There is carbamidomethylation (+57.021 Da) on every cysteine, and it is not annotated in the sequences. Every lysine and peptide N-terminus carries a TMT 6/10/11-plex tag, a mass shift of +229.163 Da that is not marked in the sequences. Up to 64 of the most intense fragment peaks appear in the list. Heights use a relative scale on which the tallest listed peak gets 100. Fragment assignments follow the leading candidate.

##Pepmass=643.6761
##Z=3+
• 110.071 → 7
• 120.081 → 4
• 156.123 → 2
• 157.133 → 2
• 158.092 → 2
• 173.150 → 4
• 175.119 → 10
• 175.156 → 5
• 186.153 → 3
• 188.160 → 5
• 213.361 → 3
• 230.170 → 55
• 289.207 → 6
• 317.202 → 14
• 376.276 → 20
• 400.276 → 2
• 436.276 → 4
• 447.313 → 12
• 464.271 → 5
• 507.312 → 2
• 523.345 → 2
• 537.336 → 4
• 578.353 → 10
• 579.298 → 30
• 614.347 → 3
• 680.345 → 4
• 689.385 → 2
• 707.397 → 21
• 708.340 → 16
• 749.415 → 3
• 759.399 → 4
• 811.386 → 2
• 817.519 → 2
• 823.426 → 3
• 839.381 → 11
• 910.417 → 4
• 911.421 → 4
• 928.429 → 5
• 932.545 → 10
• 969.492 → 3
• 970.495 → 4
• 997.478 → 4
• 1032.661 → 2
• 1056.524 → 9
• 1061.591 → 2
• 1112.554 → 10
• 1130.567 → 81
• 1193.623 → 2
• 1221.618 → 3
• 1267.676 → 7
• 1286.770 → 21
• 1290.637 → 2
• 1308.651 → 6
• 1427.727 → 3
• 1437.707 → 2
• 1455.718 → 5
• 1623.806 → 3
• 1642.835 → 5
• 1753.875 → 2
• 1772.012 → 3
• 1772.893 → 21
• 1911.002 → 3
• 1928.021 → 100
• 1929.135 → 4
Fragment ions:
175.119  y(1)
997.478  y(8)
817.519  b(3)
932.545  b(4)
1061.591  b(5)
1221.618  b(6)
1308.651  b(7)
1455.718  b(8)
158.092  y(1)-NH3
1290.637  b(7)-H2O
1437.707  b(8)-H2O
1623.806  b(10)-H2O
1193.623  a(6)
1427.727  a(8)
120.081  F immonium
230.170  cleaved tag
Matches:
1) KTEDECSFVSLR (confidence 0.90)
Modified residues: only the fixed ones
Elemental formula: C77[13C]8H139N19[15N]2O27S
Precursor error: -0.7 ppm
Matched intensity: 19%
Backbone bonds with an ion: 7 of 11
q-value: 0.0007
Source protein: E3 ubiquitin-protein ligase RNF213 (RNF213, Q63HN8)
Residues: 2628-2639
Observed mass: 1928.006 Da

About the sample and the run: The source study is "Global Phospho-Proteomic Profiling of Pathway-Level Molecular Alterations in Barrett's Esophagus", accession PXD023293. Sample species: Homo sapiens. Recorded for this sample: material: esophageal biopsy; multiplexed: Barrett's esophagus, paired adjacent normal and non-Barrett's control biopsies. Protease used: trypsin. MS instrument: Q Exactive HF-X. The software merged each recognised isotope cluster into one peak at charge 1.